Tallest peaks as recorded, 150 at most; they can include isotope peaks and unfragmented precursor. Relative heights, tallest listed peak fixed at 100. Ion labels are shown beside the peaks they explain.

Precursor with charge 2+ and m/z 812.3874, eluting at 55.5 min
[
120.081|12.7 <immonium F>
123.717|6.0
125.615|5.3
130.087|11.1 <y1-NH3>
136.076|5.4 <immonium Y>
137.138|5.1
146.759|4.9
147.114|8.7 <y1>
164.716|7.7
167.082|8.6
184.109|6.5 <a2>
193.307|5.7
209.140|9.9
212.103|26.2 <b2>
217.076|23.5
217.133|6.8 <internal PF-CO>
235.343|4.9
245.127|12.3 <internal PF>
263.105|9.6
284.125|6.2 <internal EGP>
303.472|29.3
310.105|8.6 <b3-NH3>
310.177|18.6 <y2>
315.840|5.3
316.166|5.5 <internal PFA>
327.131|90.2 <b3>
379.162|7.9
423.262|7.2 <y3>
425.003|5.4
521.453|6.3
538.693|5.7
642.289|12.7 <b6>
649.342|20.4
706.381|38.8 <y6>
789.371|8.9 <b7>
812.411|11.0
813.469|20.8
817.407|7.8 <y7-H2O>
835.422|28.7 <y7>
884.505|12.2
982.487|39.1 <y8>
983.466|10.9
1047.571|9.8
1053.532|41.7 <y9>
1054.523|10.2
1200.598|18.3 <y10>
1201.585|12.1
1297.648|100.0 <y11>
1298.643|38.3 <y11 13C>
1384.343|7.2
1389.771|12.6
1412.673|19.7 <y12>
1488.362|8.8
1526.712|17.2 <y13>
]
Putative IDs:
* PNDPFAFEGPEIYK | high
Modified residues: none; Molecular formula: C77H106N16O23; Calculated mass: 1622.7617 Da; Mass error: -0.9 ppm; Explained intensity: 68%; Bonds covered: 11 of 13; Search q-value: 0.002; From protein: Nucleosome assembly protein NAP-1 (Nap1, Q24150); Protein's organism: Drosophila melanogaster; Neutral mass: 1622.760 Da; Termini: one end was not made by the enzyme; Residues whose order the peaks leave open: G9-E11

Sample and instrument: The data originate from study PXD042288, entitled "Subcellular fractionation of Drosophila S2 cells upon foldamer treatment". The sample derives from Drosophila melanogaster. Sample conditions: material: cultured cells; medium: Schneider's Drosophila medium; time: 48 h. Protease used: trypsin. Peptides were fragmented with HCD and the spectra were recorded on Q Exactive HF.